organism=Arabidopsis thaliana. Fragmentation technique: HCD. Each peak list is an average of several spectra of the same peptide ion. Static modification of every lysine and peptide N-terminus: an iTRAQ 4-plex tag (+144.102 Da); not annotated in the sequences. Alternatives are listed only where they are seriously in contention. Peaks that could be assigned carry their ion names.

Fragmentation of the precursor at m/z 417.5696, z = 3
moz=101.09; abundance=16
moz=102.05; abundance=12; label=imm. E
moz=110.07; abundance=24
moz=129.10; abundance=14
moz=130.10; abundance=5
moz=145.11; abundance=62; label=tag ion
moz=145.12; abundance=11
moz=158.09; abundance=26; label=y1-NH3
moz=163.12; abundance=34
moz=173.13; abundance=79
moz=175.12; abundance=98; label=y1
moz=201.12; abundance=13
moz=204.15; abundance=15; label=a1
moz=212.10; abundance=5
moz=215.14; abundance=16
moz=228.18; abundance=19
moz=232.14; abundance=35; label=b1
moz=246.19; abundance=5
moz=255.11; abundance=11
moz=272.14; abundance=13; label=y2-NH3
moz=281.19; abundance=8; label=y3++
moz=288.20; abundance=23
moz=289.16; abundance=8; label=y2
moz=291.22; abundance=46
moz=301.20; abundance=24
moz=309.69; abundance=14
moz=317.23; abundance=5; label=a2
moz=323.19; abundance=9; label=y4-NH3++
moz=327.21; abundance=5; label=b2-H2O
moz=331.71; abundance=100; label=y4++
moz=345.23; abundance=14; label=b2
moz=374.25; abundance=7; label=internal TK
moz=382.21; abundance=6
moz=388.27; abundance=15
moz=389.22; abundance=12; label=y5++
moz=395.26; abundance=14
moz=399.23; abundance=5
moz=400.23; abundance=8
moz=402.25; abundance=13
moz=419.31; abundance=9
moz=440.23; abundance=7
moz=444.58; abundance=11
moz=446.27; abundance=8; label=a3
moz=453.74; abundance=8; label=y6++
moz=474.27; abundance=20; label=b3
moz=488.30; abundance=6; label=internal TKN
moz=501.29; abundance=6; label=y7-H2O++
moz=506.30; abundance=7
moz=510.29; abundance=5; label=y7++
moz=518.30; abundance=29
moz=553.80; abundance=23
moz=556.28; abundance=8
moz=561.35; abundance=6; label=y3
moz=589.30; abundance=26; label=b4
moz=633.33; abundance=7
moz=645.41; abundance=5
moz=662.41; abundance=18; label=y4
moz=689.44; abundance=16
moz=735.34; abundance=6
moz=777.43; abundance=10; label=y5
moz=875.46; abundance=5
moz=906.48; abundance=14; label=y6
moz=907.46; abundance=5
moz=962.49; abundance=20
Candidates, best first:
1. SLEDTKNR	99%
Modifications: only the fixed ones | Monoisotopic mass: 1249.6870 Da | Explained intensity: 49%